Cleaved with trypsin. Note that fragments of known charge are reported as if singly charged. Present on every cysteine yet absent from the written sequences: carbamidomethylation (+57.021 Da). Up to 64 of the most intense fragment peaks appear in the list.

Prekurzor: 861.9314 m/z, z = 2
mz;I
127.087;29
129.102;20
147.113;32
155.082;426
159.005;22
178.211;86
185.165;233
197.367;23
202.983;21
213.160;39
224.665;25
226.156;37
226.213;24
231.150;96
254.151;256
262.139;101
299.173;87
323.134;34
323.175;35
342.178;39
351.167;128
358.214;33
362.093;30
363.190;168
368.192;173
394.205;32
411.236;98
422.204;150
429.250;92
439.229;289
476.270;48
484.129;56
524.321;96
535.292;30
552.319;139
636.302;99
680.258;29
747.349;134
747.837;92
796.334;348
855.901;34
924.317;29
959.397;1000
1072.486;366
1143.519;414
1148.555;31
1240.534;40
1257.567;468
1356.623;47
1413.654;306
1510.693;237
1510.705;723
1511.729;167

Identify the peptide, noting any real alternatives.
  LVPGVNAIYCCLTDK, probability 0.99

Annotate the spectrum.
147.113 → y(1)
262.139 → y(2)
363.190 → y(3)
476.270 → y(4)
636.302 → y(5)
796.334 → y(6)
959.397 → y(7)
1072.486 → y(8)
1143.519 → y(9)
1257.567 → y(10)
1356.623 → y(11)
1413.654 → y(12)
1510.705 → y(13)
213.160 → b(2)
129.102 → y(1)-18
1240.534 → y(10)-17
747.349 → y(13)-17^2
185.165 → a(2)
127.087 → internal PG-28
155.082 → internal PG
254.151 → internal VPG
299.173 → internal NAI
342.178 → internal GVNA
368.192 → internal PGVN
439.229 → internal PGVNA
484.129 → internal YCC
552.319 → internal PGVNAI

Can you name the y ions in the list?
y1, y2, y3, y4, y5, y6, y7, y8, y9, y10, y11, y12 and y13.

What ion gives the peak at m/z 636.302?
At m/z 636.302 the ion is y(5), which denotes the last 5 residues (CLTDK), charge 1+.

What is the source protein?
Glyoxylate reductase/hydroxypyruvate reductase (LOC113507140, A0A7E5WZZ9, Trichoplusia ni), residues 77 to 91; number of other genes with the same peptide: 1.

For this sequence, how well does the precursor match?
The deviation from the calculated m/z of 861.9313 is +0.1 ppm.